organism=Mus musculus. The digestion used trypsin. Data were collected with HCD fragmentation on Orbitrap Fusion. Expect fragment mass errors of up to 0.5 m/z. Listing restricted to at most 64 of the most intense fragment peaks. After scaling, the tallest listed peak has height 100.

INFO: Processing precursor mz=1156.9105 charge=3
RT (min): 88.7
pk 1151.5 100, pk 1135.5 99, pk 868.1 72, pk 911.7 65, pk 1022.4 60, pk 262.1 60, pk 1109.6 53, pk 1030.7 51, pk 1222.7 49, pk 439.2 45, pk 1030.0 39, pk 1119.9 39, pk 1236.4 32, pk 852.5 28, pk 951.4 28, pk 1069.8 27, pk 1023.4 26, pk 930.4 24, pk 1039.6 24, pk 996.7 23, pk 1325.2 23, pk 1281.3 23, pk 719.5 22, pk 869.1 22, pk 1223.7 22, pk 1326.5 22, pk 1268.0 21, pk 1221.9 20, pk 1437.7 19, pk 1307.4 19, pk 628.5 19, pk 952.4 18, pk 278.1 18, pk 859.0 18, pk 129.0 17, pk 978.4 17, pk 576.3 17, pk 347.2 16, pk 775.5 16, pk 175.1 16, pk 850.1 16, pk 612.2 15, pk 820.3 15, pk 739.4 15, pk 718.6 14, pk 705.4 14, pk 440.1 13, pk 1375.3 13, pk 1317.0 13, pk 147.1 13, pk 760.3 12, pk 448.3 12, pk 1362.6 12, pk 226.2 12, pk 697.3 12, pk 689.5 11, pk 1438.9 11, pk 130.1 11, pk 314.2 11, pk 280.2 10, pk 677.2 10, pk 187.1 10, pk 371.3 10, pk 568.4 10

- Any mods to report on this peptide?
  The answer is no.

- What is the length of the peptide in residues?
  It contains 33 residues.

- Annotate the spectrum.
  y(1)+ (175.1), y(4)+ (448.3), y(5)+ (576.3), y(6)+ (705.4), y(7)+ (852.5), y(8)+ (951.4), y(10)+ (1109.6), y(11)+ (1222.7), y(13)+ (1437.7), y(13)++ (719.5), y(17)++ (911.7), y(19)++ (996.7), y(24)++ (1268.0), y(25)++ (1325.2), b(8)+ (820.3), b(13)+ (1362.6), b(14)++ (739.4), y(2)+ or b(2)+ (262.1), b(17)-H2O++ or y(16)-H2O++ (859.0), y(16)++ or b(17)++ (868.1), y(8)+ isotope (952.4), y(11)+ isotope (1223.7), y(13)+ isotope (1438.9)

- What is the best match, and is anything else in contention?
  FNGSTEALDKLDADAVSPTVSQLSAVFEKADSR
Confidence in the match: 99%
Next best: none found

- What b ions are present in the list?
  b8, b13 and b14.

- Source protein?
  Neurabin-2 (Ppp1r9b, Q6R891), residues 189 to 221.

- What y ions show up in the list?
  y1, y4, y5, y6, y7, y8, y10, y11, y13, y17, y19, y24 and y25.

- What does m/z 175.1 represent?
  m/z 175.1 corresponds to y(1)+, i.e. the last residue (R), charge 1+.